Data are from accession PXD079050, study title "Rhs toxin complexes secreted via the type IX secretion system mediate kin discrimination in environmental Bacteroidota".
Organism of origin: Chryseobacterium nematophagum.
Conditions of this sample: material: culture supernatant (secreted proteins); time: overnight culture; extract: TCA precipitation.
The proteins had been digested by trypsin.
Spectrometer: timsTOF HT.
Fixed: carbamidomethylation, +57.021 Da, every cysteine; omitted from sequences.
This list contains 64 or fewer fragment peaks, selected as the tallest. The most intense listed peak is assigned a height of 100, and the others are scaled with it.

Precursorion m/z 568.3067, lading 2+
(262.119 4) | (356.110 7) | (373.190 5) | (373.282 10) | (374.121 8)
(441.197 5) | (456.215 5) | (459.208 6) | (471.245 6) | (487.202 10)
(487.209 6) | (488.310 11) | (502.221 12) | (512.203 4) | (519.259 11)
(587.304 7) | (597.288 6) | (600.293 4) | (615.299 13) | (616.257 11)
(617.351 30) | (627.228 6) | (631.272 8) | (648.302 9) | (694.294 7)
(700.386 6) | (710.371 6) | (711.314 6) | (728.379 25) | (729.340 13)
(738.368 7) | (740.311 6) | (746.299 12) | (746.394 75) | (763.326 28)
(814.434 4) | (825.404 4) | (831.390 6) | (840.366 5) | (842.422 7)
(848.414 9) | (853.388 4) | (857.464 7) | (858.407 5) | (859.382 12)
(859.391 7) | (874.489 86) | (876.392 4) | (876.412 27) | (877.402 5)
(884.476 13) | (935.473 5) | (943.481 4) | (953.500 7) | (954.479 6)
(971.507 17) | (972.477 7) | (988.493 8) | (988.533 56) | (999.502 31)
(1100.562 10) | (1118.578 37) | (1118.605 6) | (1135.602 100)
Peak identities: 373.282: y3 +LIK, 488.310: y4 +D, 617.351: y5 +E, 746.394: y6 +E, 874.489: y7 +K, 988.533: y8 +N, 262.119: b2 +FN, 519.259: b4 +KE, 648.302: b5 +E, 763.326: b6 +D, 876.412: b7 +L, 728.379: y6-H2O, 857.464: y7-NH3, 971.507: y8-NH3, 373.190: b3-NH3, 631.272: b5-NH3, 746.299: b6-NH3, 858.407: b7-H2O, 859.382: b7-NH3, 972.477: b8-NH3, 848.414: a7, 1135.602: parent, 356.110: internal EED-H2O, 374.121: internal EED, 471.245: internal EDLI, 487.202: internal EEDL
Ranking:
1) FNKEEDLIK 0.99
Elemental formula: C51H82N12O17
Share of listed intensity explained: 65%
Bonds covered: 7 of 8
Protein match: Uncharacterized protein (D1632_00015, A0A3M7LF57)
Residues: 214-222